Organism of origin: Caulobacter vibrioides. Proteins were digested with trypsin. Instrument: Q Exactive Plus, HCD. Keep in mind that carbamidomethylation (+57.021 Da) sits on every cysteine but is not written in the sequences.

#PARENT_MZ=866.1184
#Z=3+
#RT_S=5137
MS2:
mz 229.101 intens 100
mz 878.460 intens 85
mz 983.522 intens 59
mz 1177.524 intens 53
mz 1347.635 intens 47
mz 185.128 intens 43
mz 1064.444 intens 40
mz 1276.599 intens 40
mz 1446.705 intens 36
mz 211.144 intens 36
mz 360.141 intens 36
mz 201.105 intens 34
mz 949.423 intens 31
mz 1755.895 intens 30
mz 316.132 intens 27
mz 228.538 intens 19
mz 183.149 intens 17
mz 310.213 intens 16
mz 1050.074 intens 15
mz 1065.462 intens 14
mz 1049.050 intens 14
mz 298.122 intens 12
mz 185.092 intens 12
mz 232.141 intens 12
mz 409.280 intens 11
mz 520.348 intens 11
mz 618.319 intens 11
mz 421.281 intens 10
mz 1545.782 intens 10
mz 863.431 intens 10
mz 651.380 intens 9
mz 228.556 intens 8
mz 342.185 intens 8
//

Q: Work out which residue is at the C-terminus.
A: Arginine, written R.

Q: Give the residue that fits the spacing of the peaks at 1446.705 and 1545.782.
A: The residue matching the gap of 99.077 is valine (V), residue mass 99.068.

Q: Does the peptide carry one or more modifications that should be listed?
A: No, nothing to report.

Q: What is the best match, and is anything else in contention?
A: ALSPMMPLPLVVAVLDSEDEKEGR (very strong)

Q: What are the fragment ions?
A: PL-CO internal 183.149; SP internal 185.092; b2 185.128; PM-CO internal 201.105; PL internal 211.144; PM internal 229.101; y2 232.141; SPM-H2O internal 298.122; PLV internal 310.213; SPM internal 316.132; MPL internal 342.185; PMM internal 360.141; PLVV internal 409.280; PLPL internal 421.281; PLPLV internal 520.348; y5 618.319; y16(2+) 878.460; y8 949.423; y18(2+) 983.522; y19(2+) 1049.050; y9 1064.444; y10 1177.524; y11 1276.599; y12 1347.635; y13 1446.705; y14 1545.782; y16 1755.895

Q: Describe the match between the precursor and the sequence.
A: Theoretical m/z = 866.1169, thus error = +1.8 ppm.

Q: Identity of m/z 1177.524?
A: m/z 1177.524: y10, the last 10 residues (LDSEDEKEGR), charge 1+.